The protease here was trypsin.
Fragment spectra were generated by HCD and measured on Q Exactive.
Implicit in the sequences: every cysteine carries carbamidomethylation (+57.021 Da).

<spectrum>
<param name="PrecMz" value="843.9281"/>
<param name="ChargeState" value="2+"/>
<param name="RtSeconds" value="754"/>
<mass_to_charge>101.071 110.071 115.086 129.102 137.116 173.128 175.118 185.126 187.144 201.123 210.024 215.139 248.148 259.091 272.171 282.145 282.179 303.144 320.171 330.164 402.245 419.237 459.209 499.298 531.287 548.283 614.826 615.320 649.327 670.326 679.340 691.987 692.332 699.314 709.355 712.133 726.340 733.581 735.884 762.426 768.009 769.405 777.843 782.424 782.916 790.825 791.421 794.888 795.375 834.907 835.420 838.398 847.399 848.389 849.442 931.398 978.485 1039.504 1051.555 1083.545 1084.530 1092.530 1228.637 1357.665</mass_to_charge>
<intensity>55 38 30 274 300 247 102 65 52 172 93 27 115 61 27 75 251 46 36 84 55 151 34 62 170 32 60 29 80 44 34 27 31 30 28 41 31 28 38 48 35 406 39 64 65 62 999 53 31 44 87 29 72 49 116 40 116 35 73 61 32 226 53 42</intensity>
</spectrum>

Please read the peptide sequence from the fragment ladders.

A neutral mass of 1685.842 Da follows from the precursor at m/z 843.9281 with charge 2+.

y ladder from the C-terminus, baseline water + proton = 19.018:
y1 185.126: +166.108 = R(+10.01)
y2 282.179: +97.053 = P
y3 419.237: +137.058 = H
y4 548.283: +129.046 = E
y5 649.327: +101.044 = T
y7 849.442: +200.115 = a gap that fits L/I + S, or T + V (order open)
y8 978.485: +129.043 = E
y9 1092.530: +114.045 = N
y10 1228.637: +136.107 = K(+8.01)
y11 1357.665: +129.028 = E
MH+ - last y ion: 329.18 = an unassigned stretch

b series (read from the N-terminus; start 1.007, a proton):
b2 201.123: +200.116 = a gap that fits L/I + S, or T + V (order open)
b3 330.164: +129.041 = E
b4 459.209: +129.045 = E
b6 709.355: +250.146 = a gap that fits H + L/I (order open)
b7 838.398: +129.043 = E

So far the sequence reads [200.116 Da]EEK[+8.0142]NE[200.115 Da]TEHPR[+10.0083], with masses in place of the unread parts.

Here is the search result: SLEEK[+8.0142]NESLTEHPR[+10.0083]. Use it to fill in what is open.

The gap of 200.116 is SL, calculated 200.116.
The gap of 200.115 is SL, calculated 200.116.
Peptide mass: 1685.834 Da (calculated).

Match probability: 99%
Peak assignments:
282.18 → y2
173.13 → a2
1092.53 → y9
201.12 → b2
419.24 → y3
978.49 → y8
849.44 → y7
835.42 → prec-NH3++
330.16 → b3
649.33 → y5
185.13 → y1
614.83 → y10++
1228.64 → y10
834.91 → prec-H2O++
670.33 → y11-H2O++
1357.67 → y11
110.07 → Imm-H
679.34 → y11++
459.21 → b4
548.28 → y4
692.33 → b6-NH3
838.40 → b7
709.36 → b6